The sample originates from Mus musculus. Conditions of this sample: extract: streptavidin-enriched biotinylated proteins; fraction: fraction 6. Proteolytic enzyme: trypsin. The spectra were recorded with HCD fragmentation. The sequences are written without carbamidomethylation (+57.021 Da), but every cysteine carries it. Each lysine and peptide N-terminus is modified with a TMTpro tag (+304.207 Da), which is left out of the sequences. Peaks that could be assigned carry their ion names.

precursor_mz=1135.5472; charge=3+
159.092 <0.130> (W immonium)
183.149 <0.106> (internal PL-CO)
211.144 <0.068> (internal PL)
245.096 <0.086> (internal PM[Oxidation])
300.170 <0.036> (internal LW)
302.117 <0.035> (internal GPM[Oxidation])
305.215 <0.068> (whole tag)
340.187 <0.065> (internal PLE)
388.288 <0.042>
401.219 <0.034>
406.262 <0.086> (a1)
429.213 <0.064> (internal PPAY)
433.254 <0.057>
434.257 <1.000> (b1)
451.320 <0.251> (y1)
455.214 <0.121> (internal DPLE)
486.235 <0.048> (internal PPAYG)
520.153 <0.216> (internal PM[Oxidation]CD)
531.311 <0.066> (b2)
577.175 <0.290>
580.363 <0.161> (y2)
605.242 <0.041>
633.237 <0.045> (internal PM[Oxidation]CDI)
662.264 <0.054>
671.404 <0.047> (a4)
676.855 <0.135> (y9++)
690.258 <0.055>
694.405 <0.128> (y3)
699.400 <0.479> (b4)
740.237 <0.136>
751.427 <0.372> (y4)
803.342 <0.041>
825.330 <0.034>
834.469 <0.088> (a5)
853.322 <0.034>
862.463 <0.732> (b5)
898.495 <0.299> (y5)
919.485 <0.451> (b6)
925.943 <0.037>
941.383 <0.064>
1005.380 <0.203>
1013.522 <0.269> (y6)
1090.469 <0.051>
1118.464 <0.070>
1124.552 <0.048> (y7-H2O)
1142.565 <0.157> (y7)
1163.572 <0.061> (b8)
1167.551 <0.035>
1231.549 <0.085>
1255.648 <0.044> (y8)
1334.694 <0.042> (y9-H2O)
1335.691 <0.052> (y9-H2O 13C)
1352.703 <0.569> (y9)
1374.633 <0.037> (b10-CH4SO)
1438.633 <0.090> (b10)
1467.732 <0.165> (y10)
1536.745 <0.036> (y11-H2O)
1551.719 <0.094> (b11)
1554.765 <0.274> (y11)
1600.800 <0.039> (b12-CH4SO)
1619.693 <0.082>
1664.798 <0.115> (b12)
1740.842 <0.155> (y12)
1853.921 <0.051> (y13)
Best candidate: EPPAYGPM[Oxidation]CDILWSDPLEDFGNEK
Estimated confidence: 99%
Formula: C140[13C]14H228N30[15N]4O48S2
Calculated monoisotopic mass: 3403.6238 Da
Matched intensity: 84%
Bonds covered: 20 of 23
From protein: Protein phosphatase 3 catalytic subunit alpha (Ppp3ca, P63328)
Position in protein: 220-243
Precursor neutral mass: 3403.620 Da
Order taken from the database: P3-A4, P7-M8, C9-D10